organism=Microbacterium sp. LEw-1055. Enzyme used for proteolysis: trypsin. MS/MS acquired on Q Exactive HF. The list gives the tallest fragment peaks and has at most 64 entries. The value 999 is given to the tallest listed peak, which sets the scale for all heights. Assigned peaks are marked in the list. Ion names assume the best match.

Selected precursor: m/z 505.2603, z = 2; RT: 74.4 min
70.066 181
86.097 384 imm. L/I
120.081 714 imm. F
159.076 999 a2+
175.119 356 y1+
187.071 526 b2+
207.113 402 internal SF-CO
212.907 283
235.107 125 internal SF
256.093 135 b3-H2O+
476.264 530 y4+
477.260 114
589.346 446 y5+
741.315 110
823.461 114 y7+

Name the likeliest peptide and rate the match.
DASFLVMAR
Probability: 99%

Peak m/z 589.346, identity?
Assignment for m/z 589.346: y5+, i.e. the last 5 residues (LVMAR), charge 1+.

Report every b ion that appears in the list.
b2.

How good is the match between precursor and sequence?
The mass error is -0.2 ppm, as the calculated m/z is 505.2604.

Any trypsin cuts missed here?
The peptide contains none.